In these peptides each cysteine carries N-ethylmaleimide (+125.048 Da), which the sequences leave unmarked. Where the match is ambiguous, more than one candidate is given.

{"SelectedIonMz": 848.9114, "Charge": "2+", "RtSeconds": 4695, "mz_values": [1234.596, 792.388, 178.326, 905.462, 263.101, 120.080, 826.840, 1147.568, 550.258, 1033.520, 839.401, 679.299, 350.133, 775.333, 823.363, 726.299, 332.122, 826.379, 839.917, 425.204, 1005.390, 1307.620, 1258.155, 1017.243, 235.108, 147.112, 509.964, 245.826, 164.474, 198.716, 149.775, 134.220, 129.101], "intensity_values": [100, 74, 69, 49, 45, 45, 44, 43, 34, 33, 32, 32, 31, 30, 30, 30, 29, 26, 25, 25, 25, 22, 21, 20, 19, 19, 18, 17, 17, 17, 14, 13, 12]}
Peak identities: 147.112: y1 +K, 679.299: y5, 792.388: y6 +L, 905.462: y7 +I, 1033.520: y8 +Q, 1234.596: y10 +SN, 263.101: b2 +FD, 350.133: b3 +S, 550.258: b5 +IS, 1147.568: b10, 129.101: y1-H2O, 332.122: b3-H2O, 775.333: b7-NH3, 235.108: a2, 839.917: prec-H2O++, 120.080: F immonium
First choice: FDSISNQILEW(+31.99)ANK
How sure: 85%
Mods: dioxidation on W11 | Formula: C75H113N19O26 | Calculated mass: 1695.8104 Da | Matched intensity: 59% | Bond coverage: 10 of 13 | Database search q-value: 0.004 | Neutral mass: 1695.808 Da | Order taken from the database: F1-D2, W11-N13

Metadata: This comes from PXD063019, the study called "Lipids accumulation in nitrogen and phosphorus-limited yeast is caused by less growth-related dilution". Species listed for the study: Yarrowia lipolytica and Rhodotorula toruloides. Sample conditions: strain: IFO0880; material: cells; method: label-free data-dependent acquisition, Orbitrap Fusion Lumos. Protease for the digest: trypsin. The fragmentation method was HCD.